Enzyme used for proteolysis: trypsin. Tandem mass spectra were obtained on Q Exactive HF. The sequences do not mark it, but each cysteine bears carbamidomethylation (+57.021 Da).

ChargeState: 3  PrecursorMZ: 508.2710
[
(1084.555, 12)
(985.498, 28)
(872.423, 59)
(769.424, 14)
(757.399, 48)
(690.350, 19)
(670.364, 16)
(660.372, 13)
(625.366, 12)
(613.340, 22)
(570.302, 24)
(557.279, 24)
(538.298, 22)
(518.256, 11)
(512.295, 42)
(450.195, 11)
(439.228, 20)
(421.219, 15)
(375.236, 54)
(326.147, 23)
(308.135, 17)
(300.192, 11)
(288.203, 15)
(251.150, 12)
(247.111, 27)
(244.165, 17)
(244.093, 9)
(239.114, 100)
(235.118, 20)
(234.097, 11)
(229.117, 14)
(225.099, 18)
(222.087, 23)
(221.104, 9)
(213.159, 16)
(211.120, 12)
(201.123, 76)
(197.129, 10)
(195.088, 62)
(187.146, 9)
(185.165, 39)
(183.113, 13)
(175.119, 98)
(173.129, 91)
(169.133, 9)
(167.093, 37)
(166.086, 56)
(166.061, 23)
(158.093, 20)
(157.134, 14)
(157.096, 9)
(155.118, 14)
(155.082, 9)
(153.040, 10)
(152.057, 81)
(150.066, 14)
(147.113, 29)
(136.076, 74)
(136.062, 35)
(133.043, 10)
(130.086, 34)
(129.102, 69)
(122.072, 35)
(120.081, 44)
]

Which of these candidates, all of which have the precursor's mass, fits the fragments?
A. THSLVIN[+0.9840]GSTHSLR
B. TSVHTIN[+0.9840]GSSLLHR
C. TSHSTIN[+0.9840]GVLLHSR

Candidate A, THSLVIN[+0.9840]GSTHSLR. The b and y ions that match come to 12 for A, 3 for B and 4 for C.

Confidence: 0.99
What each peak is:
ion	m/z
b2	239.114
y1	175.119
y8	872.423
y3	375.236
y7	757.399
y4	512.295
y9	985.498
b3	326.147
b5	538.298
y5	613.340
b4	439.228
y1-NH3	158.093
b3-H2O	308.135
y2	288.203
b4-H2O	421.219
a2	211.120
int SLV	300.192
b2-H2O	221.104